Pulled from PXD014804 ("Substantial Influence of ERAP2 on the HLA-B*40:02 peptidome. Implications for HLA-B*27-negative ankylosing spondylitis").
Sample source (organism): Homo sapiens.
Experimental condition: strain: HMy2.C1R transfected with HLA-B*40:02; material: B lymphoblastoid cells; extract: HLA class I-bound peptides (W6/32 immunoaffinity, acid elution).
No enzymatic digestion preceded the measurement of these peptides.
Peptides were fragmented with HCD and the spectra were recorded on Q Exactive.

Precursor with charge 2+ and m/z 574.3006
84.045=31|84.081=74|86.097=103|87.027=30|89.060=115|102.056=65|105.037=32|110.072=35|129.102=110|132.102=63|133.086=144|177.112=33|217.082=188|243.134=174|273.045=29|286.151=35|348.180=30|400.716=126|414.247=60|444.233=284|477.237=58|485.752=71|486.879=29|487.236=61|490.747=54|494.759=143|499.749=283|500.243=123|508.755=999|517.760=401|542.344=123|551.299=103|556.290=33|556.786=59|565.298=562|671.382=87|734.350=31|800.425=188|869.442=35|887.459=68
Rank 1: REKKEESEL - 99%
Mods: none
Calculated mass: 1146.5881 Da
Explained intensity: 71%
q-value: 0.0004
From protein: Krueppel-like factor 6 (KLF6, Q99612)
Position in protein: 71-79
Observed mass: 1146.587 Da
Residues whose order the peaks leave open: R1-E2
Ions assigned:
84.045=31 (imm E-H2O)|84.081=74 (imm K-NH3)|86.097=103 (imm L/I)|87.027=30 (none)|89.060=115 (none)|102.056=65 (imm E)|105.037=32 (none)|110.072=35 (none)|129.102=110 (none)|132.102=63 (y1+)|133.086=144 (none)|177.112=33 (none)|217.082=188 (internal ES)|243.134=174 (y2-H2O+)|273.045=29 (none)|286.151=35 (b2+)|348.180=30 (y3+)|400.716=126 (b6++)|414.247=60 (b3+)|444.233=284 (b7++)|477.237=58 (none)|485.752=71 (none)|486.879=29 (none)|487.236=61 (none)|490.747=54 (none)|494.759=143 (none)|499.749=283 (b8-H2O++)|500.243=123 (b8-NH3++)|508.755=999 (b8++)|517.760=401 (none)|542.344=123 (b4+)|551.299=103 (none)|556.290=33 (none)|556.786=59 (none)|565.298=562 (prec-H2O++)|671.382=87 (b5+)|734.350=31 (y6+)|800.425=188 (b6+)|869.442=35 (b7-H2O+)|887.459=68 (b7+)